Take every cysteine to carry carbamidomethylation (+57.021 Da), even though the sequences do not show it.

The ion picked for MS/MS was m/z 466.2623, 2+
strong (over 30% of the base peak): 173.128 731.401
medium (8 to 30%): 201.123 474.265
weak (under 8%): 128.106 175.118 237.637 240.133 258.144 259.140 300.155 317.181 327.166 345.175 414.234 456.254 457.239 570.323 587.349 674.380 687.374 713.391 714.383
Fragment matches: 175.12 -> y(1); 474.27 -> y(4); 237.64 -> y(4)^2; 587.35 -> y(5); 674.38 -> y(6); 731.40 -> y(7); 201.12 -> b(2); 258.14 -> b(3); 345.18 -> b(4); 259.14 -> y(2)-NH3; 456.25 -> y(4)-H2O; 457.24 -> y(4)-NH3; 570.32 -> y(5)-NH3; 713.39 -> y(7)-H2O; 414.23 -> y(8)-NH3^2; 240.13 -> b(3)-H2O; 327.17 -> b(4)-H2O; 173.13 -> a(2); 317.18 -> a(4); 300.16 -> int. PTT
Interpretation: SIGSLPTTR
Posterior probability: 0.99
Modifications: none
Chemical formula: C39H70N12O14
Precursor error: -3.6 ppm
Share of listed intensity explained: 98%
Cleavages seen: 5 of 8
Source protein: SusC-like TonB-dependent receptor (Fjoh_0403, A5FMY7)
Protein's organism: Flavobacterium johnsoniae
Measured neutral mass: 930.510 Da

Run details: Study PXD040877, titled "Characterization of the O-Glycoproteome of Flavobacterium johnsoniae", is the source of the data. Sample from Flavobacterium johnsoniae UW101. Experimental condition: strain: UW101; extract: SDS-PAGE gel bands, trypsin digest. Proteins were cut into peptides with trypsin. Mass spectrometer: Orbitrap Fusion Lumos.